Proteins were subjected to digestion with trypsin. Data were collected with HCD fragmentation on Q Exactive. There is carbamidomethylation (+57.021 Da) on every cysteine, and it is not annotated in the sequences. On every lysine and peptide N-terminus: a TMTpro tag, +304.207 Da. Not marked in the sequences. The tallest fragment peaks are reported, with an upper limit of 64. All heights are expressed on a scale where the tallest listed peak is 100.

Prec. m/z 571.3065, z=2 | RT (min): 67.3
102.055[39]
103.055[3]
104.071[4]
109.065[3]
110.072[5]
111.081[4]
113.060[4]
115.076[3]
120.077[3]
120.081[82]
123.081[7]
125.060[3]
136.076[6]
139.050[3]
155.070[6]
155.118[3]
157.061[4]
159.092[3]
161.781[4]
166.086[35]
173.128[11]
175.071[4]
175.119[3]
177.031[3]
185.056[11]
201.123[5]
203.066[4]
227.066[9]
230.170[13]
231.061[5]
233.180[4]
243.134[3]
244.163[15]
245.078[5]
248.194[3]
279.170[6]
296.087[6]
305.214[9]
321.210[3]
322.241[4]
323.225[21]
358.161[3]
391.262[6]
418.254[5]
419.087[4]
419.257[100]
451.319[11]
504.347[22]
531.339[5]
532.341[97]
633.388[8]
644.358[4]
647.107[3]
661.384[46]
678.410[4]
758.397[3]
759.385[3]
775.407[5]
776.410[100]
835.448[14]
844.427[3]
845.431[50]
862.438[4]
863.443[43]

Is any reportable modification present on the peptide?
No, there is none to report.

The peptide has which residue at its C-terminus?
The residue is phenylalanine (F).

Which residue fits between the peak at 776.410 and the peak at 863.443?
A difference of 87.033 is observed; it matches serine (S), residue mass 87.032.

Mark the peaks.
mz,ion
166.086,y1
279.170,y2
419.257,b1
532.341,b2
661.384,b3
776.410,b4
863.443,b5
644.358,b3-17
758.397,b4-18
759.385,b4-17
845.431,b5-18
391.262,a1
504.347,a2
633.388,a3
835.448,a5
173.128,int SL-28
175.071,int DS-28
185.056,int DS-18
201.123,int SL
203.066,int DS
227.066,int ED-18
243.134,int LE
245.078,int ED
358.161,int LED
102.055,Imm-E
120.081,Imm-F
305.214,tag ion

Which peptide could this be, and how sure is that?
- NLEDSLF [very high]

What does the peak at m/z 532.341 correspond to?
m/z 532.341 = b2; the first 2 residues (NL), charge 1+.